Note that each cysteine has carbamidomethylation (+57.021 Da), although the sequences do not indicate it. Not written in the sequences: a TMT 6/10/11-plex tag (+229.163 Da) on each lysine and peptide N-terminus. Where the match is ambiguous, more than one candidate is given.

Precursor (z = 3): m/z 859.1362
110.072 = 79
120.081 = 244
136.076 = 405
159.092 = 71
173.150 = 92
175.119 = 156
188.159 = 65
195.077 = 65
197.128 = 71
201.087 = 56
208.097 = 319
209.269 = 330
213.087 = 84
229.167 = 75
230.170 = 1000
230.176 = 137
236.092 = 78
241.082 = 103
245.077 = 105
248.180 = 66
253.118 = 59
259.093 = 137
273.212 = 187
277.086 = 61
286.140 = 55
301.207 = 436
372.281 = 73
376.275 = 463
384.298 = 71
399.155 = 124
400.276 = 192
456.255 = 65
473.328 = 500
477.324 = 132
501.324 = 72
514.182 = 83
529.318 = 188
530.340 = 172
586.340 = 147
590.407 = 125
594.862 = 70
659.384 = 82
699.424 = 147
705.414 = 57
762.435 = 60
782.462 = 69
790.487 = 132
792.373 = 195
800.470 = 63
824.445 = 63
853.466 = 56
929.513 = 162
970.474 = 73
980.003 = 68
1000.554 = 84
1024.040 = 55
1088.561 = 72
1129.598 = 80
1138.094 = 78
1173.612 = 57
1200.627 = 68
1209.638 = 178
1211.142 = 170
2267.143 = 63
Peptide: AVEGLTEAEEEELRAELTK 99%
Mods: only the fixed ones
Molecular formula: C105[13C]8H189N25[15N]2O40
Calculated mass: 2574.3794 Da
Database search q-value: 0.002
Protein: Tumor protein D54 (TPD52L2, O43399)
Position in protein: 37-55
Protein's organism: Homo sapiens
Order not fixed by the main ion series: L13-R14, A15-E16
Assignments:
ion	m/z
tag ion	230.17
a1	273.21
internal VEG	286.14
b1	301.21
a2	372.28
y1	376.28
b2	400.28
y2	477.32
a3	501.32
b3	529.32
y7²⁺	530.34
b4	586.34
y3	590.41
y8²⁺	594.86
y9²⁺	659.38
b5	699.42
b6-H2O	782.46
y5	790.49
b6	800.47
p-NH3³⁺	853.47
b7	929.51
b8	1000.55
y16²⁺	1024.04
y17²⁺	1088.56
b9	1129.60
y18²⁺	1138.09

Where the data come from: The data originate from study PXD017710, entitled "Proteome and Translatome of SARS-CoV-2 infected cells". Organism(s): Homo sapiens. Sample details: run type: fraction series; material: cells; fraction: 2. Peptides were generated by digestion with trypsin. Instrument: Q Exactive HF (fragmentation by HCD).